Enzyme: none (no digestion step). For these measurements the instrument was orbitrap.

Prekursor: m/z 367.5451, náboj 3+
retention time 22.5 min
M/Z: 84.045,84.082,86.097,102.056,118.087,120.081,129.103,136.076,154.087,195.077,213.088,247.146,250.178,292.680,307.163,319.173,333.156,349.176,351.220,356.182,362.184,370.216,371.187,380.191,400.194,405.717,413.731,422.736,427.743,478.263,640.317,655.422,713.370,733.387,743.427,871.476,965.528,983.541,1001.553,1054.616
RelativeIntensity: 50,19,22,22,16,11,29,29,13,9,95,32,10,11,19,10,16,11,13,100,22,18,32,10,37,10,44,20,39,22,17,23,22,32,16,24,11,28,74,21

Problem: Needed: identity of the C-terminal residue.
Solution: Valine (V)

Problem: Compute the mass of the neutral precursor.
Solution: It comes to 1099.613 Da, via (m/z − 1.00728) × 3.

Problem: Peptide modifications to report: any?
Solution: No.

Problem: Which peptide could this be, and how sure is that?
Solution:
- RQDGRIKEV: 0.98

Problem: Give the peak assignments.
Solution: 84.045 = imm(E-H2O), 84.082 = imm(K-NH3), 86.097 = imm(L/I), 102.056 = imm(E), 118.087 = y1, 307.163 = b5++, 351.220 = y6++, 400.194 = b3, 965.528 = b8-H2O, 983.541 = b8

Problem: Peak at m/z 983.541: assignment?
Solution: mz=983.541; ion=b8; description=the first 8 residues (RQDGRIKE), charge 1+

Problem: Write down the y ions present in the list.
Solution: y1 and y6.